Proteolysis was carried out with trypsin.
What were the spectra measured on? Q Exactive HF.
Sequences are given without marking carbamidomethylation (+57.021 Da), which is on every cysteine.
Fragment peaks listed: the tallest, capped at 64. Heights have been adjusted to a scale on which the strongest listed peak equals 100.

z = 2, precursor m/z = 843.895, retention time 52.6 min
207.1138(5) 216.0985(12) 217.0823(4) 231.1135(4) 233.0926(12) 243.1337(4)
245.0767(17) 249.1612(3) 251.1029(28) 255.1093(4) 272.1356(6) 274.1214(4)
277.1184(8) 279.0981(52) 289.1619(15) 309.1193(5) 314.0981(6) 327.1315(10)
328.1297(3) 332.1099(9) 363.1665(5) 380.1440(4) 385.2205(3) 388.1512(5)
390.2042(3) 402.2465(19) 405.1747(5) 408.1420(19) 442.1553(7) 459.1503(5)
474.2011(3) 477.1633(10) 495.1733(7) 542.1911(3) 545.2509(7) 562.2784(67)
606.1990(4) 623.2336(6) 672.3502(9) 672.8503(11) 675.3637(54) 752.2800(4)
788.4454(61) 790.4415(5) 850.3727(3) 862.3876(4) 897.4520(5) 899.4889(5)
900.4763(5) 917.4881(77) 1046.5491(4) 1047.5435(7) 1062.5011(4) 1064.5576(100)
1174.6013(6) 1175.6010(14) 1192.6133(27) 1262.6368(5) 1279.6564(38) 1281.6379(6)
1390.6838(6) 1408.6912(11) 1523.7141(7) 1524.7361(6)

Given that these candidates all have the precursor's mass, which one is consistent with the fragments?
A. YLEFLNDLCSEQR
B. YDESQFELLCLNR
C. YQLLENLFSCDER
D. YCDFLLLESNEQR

It is B, YDESQFELLCLNR. Tally of matched b and y ions: 1 for A, 15 for B, 1 for C and 1 for D.

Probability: 0.99
Annotated peaks: 216.0985: int. SQ | 217.0823: int. ES | 243.1337: int. EL | 245.0767: int. DE | 251.1029: a(2) | 272.1356: y(2)-NH3 | 274.1214: int. LC | 277.1184: int. FE | 279.0981: b(2) | 289.1619: y(2) | 314.0981: int. DES-H2O | 332.1099: int. DES | 363.1665: int. SQF | 380.1440: a(3) | 385.2205: y(3)-NH3 | 390.2042: int. FEL | 402.2465: y(3) | 405.1747: int. QFE | 408.1420: b(3) | 477.1633: b(4)-H2O | 495.1733: b(4) | 545.2509: y(4)-NH3 | 562.2784: y(4) | 606.1990: b(5)-NH3 | 623.2336: b(5) | 675.3637: y(5) | 788.4454: y(6) | 917.4881: y(7) | 1046.5491: y(8)-H2O | 1064.5576: y(8) | 1174.6013: y(9)-H2O | 1175.6010: y(9)-NH3 | 1192.6133: y(9) | 1279.6564: y(10) | 1390.6838: y(11)-H2O | 1408.6912: y(11) | 1523.7141: y(12)